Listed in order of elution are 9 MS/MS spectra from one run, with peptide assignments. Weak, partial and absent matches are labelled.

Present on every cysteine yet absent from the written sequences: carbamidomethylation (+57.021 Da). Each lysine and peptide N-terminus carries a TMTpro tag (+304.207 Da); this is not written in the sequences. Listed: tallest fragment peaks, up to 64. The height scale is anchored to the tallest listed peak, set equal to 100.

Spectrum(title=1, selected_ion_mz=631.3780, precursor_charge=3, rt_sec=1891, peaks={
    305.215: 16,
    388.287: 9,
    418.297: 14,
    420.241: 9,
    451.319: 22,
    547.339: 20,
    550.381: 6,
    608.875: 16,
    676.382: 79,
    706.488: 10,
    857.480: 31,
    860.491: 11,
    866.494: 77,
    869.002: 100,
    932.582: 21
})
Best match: LEEQRPERVK
Probability: 99%
Not ruled out: nothing close
Share of listed intensity explained: 45% | Cleavages seen: 6 of 9 | Observed mass: 1891.112 Da | Order taken from the database: Q4-R5, P6-E7, R8-V9
Peak identities: 451.319 y1 +K | 706.488 y3 +RV | 932.582 y5 +PE | 608.875 y7++ +QR | 418.297 b1 +L | 547.339 b2 +E | 676.382 b3 +E | 305.215 whole tag

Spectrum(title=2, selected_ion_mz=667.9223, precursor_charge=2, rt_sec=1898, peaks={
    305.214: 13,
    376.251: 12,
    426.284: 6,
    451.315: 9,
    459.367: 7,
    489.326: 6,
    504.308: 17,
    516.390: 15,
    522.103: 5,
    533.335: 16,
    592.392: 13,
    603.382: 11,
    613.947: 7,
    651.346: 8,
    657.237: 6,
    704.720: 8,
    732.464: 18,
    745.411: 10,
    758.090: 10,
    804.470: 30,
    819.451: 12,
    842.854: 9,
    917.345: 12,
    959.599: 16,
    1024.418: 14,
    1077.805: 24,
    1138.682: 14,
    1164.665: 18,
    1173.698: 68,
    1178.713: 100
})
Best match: unidentified
Observed mass: 1333.830 Da

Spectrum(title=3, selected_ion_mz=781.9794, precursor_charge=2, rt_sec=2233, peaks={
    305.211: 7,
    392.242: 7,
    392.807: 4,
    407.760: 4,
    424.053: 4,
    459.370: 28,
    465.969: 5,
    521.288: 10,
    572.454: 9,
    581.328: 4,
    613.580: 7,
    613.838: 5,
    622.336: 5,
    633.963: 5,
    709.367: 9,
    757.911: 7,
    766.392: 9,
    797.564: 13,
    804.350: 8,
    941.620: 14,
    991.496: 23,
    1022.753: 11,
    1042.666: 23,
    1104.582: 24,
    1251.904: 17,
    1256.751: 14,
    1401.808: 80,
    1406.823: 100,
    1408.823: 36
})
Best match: unknown
Observed mass: 1561.944 Da

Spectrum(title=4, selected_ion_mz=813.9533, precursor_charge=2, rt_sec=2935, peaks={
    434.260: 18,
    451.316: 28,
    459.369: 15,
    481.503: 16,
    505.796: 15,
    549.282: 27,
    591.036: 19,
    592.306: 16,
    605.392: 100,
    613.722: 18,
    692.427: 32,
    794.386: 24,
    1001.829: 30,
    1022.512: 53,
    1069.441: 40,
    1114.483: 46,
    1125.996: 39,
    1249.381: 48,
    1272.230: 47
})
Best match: EDLCISPGK
Probability: 75%
Not ruled out: nothing close
Observed mass: 1625.892 Da
Peak identities: 451.316 y1 +K | 605.392 y3 +PG | 692.427 y4 +S | 434.260 b1 +E | 549.282 b2 +D | 1022.512 b6

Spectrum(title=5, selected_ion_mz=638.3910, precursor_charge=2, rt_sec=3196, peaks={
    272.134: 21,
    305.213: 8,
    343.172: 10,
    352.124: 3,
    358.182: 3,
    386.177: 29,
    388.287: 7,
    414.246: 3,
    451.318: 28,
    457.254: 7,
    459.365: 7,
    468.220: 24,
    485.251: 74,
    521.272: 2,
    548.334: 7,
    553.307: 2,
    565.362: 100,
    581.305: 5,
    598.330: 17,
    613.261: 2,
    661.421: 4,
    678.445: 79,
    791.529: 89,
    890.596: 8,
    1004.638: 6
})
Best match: none found
Observed mass: 1274.767 Da

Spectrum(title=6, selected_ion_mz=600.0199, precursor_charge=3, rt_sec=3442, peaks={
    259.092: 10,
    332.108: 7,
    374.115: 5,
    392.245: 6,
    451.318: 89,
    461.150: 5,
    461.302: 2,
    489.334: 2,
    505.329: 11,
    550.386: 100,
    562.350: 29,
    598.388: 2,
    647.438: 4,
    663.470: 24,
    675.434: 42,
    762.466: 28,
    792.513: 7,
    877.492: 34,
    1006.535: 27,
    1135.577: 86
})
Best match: SLGLSDEEIVK
Probability: 99%
Not ruled out: nothing close
Share of listed intensity explained: 98% | Cleavages seen: 10 of 10 | Taxon: Homo sapiens | Observed mass: 1797.038 Da | Order taken from the database: none
Peak identities: 451.318 y1 +K | 550.386 y2 +V | 663.470 y3 +I | 792.513 y4 +E | 392.245 b1 +S | 505.329 b2 +L | 562.350 b3 +G | 675.434 b4 +L | 762.466 b5 +S | 877.492 b6 +D | 1006.535 b7 +E | 1135.577 b8 +E | 647.438 a4 | 259.092 int(EE) | 332.108 int(SDE) | 461.150 int(SDEE)

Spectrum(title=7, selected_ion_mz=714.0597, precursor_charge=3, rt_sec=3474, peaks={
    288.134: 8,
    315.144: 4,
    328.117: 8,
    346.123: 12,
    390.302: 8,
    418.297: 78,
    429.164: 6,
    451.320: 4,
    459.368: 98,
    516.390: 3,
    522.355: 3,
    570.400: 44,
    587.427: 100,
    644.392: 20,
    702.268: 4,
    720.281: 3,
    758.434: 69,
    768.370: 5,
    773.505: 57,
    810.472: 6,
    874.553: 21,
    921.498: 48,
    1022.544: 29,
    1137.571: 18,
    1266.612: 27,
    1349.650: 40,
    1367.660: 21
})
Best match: no peptide assigned
Observed mass: 2139.157 Da

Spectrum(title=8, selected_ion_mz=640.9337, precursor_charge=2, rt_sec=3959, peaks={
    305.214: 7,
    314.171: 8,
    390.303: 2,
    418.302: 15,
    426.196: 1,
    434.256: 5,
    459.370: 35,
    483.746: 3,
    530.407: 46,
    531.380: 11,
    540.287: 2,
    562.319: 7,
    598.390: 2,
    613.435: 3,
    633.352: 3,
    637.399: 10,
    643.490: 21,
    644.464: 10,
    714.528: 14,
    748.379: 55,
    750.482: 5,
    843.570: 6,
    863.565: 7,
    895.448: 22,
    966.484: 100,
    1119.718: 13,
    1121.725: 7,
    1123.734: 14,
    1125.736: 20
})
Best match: unknown
Observed mass: 1279.853 Da

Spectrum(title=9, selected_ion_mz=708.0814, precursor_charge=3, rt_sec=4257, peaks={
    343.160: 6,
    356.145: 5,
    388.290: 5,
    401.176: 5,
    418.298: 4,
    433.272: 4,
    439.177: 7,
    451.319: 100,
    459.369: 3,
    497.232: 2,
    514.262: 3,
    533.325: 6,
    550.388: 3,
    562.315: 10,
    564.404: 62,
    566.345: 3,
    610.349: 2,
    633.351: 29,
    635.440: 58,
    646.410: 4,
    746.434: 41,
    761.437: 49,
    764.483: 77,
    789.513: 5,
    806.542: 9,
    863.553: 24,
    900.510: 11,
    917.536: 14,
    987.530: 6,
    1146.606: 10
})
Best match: no peptide assigned
Observed mass: 2121.222 Da

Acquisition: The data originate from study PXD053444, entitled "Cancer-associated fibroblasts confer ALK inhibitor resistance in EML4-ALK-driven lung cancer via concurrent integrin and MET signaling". Organism: Homo sapiens. Sample details: run type: fraction series; extract: whole proteome (no phospho-enrichment); tmt channels: vehicle (DMSO) or ALK inhibitor (AL1), monoculture or coculture with fibroblasts, 4 replicates each; fraction: 12. Peptides were generated by digestion with trypsin. Data were collected on Q Exactive.